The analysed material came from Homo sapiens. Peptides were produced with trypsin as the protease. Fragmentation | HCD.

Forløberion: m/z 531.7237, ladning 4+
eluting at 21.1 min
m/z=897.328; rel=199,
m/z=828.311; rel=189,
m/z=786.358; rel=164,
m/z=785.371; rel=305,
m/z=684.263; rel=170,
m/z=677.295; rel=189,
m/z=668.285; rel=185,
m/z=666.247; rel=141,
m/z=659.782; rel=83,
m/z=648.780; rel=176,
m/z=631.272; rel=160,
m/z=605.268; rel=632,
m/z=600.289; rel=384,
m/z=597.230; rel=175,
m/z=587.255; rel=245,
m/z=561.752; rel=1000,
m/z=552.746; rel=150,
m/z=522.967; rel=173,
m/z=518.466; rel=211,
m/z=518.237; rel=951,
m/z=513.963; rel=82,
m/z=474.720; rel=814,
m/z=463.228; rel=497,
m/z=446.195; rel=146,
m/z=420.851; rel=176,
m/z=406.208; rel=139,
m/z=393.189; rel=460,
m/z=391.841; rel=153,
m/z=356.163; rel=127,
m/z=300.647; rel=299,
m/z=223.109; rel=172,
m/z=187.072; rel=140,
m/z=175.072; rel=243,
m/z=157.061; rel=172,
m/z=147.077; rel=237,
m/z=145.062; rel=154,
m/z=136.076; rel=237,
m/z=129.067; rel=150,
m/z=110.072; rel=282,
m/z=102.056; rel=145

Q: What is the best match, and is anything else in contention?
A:
1) GEQ(+0.98)HGSSSGSSSSYGQHGSGSR (99%)

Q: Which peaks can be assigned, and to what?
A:
ion	m/z
y11++	561.752
y10++	518.237
y9++	474.720
y12++	605.268
y5	463.228
y8++	393.189
y6	600.289
y8	785.371
y6++	300.647
imm. H	110.072
int(SS)	175.072
imm. Y	136.076
int(SS-CO)	147.077
b10-H2O	897.328
y14++	677.295
b9	828.311
y14-H2O++	668.285
y13++	648.780
b6	597.230
int(SS-H2O)	157.061
y5-H2O++	223.109
b7	684.263
int(GS)	145.062
y11-H2O++	552.746
y5-NH3	446.195
imm. E	102.056
b7-H2O	666.247
b2	187.072
y4	406.208
y7-NH3++	356.163

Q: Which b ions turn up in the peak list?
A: b2, b6, b7 and b9.

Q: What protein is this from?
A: Hornerin (HRNR, Q86YZ3), residues 1910 to 1931.

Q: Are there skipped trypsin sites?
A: No missed sites.

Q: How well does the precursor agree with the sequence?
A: Compared with the calculated m/z (531.7207), the error amounts to +5.7 ppm.